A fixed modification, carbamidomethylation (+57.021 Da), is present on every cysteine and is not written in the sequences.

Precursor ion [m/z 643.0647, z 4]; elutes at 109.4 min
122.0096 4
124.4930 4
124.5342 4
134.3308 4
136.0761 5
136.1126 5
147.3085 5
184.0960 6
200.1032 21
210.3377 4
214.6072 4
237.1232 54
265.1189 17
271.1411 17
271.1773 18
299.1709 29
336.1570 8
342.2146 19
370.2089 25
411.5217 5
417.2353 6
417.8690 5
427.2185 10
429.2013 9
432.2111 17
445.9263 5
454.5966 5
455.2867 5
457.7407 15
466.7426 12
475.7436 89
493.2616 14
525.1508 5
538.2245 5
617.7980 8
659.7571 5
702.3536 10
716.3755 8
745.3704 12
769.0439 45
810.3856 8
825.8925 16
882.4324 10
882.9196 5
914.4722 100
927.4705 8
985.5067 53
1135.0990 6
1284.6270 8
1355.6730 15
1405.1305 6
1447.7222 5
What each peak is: 136.0761: immonium Y; 237.1232: a2; 265.1189: b2; 336.1570: b3; 427.2185: y7(2+); 429.2013: AEK[+100.0160] internal; 455.2867: K[+100.0160]IL internal; 466.7426: y8-18(2+); 475.7436: y8(2+); 702.3536: y17(3+); 716.3755: y6; 745.3704: y18(3+); 769.0439: y19(3+); 810.3856: b13(2+); 825.8925: y14(2+); 882.4324: y15(2+)
Suggested sequence: TYAEK[+100.0160]ILYGHLDDPHGQDIQR
Estimated probability: 40%

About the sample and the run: Taxon: Saccharomyces cerevisiae. Mitoplast proteins acetone-precipitated, reduced, alkylated, trypsin-digested, oxidised with H2O2, C18 SPE; 5% kept for protein background, 95% enriched with anti-succinyllysine antibody resin; LC-MS/MS on LTQ Orbitrap Elite. Sample details: material: mitochondria (mitoplasts); genotype: wild type; extract: anti-succinyllysine enrichment. Proteolytic enzyme: trypsin. Acquired on LTQ Orbitrap Elite with HCD.